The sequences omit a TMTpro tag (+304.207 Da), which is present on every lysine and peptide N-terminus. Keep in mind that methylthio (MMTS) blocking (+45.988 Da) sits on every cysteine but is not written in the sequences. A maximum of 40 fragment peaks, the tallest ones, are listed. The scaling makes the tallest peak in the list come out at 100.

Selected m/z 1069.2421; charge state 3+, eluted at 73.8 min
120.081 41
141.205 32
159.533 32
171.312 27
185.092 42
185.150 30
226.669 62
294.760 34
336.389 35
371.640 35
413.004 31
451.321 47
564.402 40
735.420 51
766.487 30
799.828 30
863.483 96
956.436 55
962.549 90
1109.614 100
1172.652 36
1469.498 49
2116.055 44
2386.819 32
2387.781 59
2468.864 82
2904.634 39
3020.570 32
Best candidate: LTTDQVFPYPSVLNEEQTQFLK - 90%
Theoretical neutral mass: 3204.7204 Da
Precursor error: -5.0 ppm
Intensity explained: 35%
Cleavages seen: 6 of 21
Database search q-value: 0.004
Protein: Very long-chain specific acyl-CoA dehydrogenase, mitochondrial (ACADVL, P49748)
Measured neutral mass: 3204.704 Da
Peptide ends: one end was not made by the enzyme
Peak identities: 120.081 -> imm F, 451.321 -> y(1), 564.402 -> y(2), 735.420 -> b(4), 863.483 -> b(5), 962.549 -> b(6), 1109.614 -> b(7)

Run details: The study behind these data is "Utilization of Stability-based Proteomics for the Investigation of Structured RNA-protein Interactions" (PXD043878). Sample organism: Homo sapiens. Sample details: strain: LNCaP; material: nuclear lysate. Digestion: trypsin. The peptide ions were fragmented by HCD; the mass spectrometer was Orbitrap Exploris 480.